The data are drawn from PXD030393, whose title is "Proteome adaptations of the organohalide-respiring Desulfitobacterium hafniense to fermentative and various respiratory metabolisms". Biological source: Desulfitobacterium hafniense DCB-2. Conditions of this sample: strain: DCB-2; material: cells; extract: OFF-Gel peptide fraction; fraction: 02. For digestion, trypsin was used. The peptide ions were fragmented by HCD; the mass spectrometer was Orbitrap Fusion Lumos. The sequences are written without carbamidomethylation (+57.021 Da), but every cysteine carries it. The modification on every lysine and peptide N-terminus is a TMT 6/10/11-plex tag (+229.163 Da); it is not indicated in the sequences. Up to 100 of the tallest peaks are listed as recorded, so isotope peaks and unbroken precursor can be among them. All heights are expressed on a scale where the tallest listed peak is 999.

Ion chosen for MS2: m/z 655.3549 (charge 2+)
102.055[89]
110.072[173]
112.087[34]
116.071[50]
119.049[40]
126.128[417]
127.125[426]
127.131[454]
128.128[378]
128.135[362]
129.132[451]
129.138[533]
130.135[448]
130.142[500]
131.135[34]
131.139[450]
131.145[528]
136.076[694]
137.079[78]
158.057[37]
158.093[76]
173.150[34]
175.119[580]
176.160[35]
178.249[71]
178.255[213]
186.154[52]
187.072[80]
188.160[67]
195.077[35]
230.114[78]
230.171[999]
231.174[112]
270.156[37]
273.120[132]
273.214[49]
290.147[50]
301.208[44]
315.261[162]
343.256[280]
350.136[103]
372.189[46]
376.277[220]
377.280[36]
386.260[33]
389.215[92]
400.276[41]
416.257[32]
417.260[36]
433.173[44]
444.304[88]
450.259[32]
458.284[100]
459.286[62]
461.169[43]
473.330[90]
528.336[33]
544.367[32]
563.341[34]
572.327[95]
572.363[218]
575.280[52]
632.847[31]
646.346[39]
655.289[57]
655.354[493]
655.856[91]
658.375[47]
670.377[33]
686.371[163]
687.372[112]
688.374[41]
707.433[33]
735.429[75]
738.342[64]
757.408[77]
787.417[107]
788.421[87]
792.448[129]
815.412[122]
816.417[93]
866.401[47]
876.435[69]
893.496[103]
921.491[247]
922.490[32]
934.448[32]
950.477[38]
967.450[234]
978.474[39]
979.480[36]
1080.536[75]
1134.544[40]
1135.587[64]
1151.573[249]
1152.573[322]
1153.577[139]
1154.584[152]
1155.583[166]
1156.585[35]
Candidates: {"LTQYGEVDR": 0.99}
Mods: only the fixed ones | Theoretical neutral mass: 1308.6877 Da | Precursor error: +5.8 ppm | Explained intensity: 71% | Protein's organism: Desulfitobacterium hafniense | Neutral mass: 1308.695 Da | Peptide ends: one end was not made by the enzyme
Annotation: 175.119 = y1, 290.147 = y2, 389.215 = y3, 575.280 = y5, 738.342 = y6, 866.401 = y7, 967.450 = y8, 343.256 = b1, 444.304 = b2, 572.363 = b3, 735.429 = b4, 792.448 = b5, 921.491 = b6, 1135.587 = b8, 158.093 = y1-NH3, 273.120 = y2-NH3, 372.189 = y3-NH3, 315.261 = a1, 544.367 = a3, 707.433 = a4, 893.496 = a6, 646.346 = precursor-H2O^2+, 655.354 = precursor^2+, 350.136 = int. YGE, 102.055 = Imm-E, 112.087 = Imm-R-NH3, 136.076 = Imm-Y, 230.171 = whole tag, 126.128 = tag reporter, 127.125 = tag reporter, 127.131 = tag reporter, 128.128 = tag reporter, 128.135 = tag reporter, 129.132 = tag reporter, 129.138 = tag reporter, 130.135 = tag reporter, 130.142 = tag reporter, 131.135 = tag reporter, 131.139 = tag reporter, 131.145 = tag reporter, 137.079 = Imm-Y 13C, 231.174 = whole tag 13C, 655.856 = precursor^2+ 13C, 922.490 = b6 13C